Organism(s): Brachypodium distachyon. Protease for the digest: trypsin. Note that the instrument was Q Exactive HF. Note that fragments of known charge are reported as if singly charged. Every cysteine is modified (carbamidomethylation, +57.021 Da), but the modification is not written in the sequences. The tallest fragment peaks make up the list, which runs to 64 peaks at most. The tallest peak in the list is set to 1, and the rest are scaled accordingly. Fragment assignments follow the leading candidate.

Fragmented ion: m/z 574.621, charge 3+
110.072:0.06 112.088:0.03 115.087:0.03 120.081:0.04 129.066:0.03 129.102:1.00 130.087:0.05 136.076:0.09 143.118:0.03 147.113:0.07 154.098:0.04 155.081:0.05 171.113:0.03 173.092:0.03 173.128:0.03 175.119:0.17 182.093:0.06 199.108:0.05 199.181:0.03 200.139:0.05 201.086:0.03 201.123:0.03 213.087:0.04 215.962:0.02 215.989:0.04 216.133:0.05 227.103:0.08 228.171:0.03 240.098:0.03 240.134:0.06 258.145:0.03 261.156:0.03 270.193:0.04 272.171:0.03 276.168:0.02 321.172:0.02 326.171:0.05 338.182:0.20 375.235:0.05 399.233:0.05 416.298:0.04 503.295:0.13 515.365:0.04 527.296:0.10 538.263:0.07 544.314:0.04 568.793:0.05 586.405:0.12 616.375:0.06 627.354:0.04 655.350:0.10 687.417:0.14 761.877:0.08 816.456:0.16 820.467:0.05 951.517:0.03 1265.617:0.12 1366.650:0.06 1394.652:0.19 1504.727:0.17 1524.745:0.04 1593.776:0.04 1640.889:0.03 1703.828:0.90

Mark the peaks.
112.088 (Imm-R-NH3); 136.076 (Imm-Y); 175.119 (y_1+); 182.093 (b_2-H2O+); 326.171 (y_5++); 338.182 (y_2+); 399.233 (REI internal); 538.263 (y_4+); 568.793 (y_9++); 761.877 (y_12++); 1265.617 (y_10+); 1366.650 (b_12-H2O+); 1394.652 (y_11+); 1504.727 (y_12-H2O+); 1593.776 (y_13+)

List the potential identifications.
QAKEEAEREIAEYR
Confidence: secure

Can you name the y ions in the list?
y1, y2, y4, y5, y9, y10, y11, y12 and y13.